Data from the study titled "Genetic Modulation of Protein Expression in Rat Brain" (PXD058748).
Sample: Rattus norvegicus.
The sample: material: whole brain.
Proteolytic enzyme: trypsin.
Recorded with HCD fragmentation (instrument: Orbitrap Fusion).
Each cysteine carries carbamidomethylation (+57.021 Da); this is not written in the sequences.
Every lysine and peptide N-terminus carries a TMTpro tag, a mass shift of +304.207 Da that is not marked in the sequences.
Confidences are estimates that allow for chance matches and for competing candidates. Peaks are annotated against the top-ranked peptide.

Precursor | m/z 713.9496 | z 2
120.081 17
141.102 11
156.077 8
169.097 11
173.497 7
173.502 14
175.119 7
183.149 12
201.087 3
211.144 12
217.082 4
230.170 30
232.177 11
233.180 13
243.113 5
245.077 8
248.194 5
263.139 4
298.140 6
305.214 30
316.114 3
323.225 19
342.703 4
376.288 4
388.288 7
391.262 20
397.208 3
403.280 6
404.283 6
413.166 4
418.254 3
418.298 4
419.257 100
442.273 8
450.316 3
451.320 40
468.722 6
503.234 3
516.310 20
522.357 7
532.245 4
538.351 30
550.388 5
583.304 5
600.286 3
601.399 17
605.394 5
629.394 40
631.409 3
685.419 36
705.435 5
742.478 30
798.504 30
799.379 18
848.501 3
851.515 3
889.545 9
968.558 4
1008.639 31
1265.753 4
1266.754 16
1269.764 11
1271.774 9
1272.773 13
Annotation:
- 419.257: b(1)
- 629.394: b(3)
- 451.320: y(1)
- 685.419: y(3)
- 1008.639: y(6)
- 742.478: b(4)
- 798.504: y(4)
- 305.214: whole tag
- 538.351: y(2)
- 391.262: a(1)
- 516.310: b(2)
- 601.399: a(3)
- 120.081: imm(F)
- 211.144: int(PI)
- 183.149: int(PI-CO)
- 889.545: b(5)
- 705.435: parent-NH3++
Ranked matches:
* NPIIFSK (confidence 99%)
Theoretical neutral mass: 1425.8841 Da
Mass error: +0.4 ppm
Matched intensity: 58%
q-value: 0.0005
From protein: Oxaloacetate tautomerase Fahd2a, mitochondrial (Fahd2a, B2RYW9)
Location: 129-135
Protein's organism: Rattus norvegicus
Order taken from the database: none